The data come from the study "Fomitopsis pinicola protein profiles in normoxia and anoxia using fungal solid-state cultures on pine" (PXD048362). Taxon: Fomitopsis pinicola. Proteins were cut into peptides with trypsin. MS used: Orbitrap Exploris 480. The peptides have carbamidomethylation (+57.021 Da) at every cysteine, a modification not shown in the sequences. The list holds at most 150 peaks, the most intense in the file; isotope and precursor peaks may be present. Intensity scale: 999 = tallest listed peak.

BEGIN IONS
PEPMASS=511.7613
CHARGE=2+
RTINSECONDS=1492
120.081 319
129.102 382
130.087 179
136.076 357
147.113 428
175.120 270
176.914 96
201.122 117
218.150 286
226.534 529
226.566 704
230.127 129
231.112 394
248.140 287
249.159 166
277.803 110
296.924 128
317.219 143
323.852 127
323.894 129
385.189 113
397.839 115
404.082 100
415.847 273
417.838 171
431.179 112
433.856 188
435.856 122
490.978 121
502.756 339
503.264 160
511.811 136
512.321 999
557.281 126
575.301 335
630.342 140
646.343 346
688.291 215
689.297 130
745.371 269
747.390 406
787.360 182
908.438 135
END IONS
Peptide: QFTAEEVAK (high)
Mods: none
Elemental formula: C45H71N11O16
Calculated mass: 1021.5080 Da
Precursor mass error: +0.0 ppm
Matched intensity: 40%
Bond coverage: 6 of 8
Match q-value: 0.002
Protein: fumarate reductase (NADH) (FOMPIDRAFT_1025451, S8FCR1)
Protein positions: 506-514
Observed mass: 1021.508 Da
Order not shown by the fragments: Q1-F2
Marked peaks: imm(F) (120.081) | y1-H2O (129.102) | y1-NH3 (130.087) | y1 (147.113) | y2-NH3 (201.122) | y2 (218.150) | a2 (248.140) | y3 (317.219) | int TAEE (431.179) | precursor-H2O^2+ (502.756) | y5 (575.301) | y6 (646.343) | b6-H2O (688.291) | b6-H2O isotope (689.297) | y7 (747.390) | b7-H2O (787.360)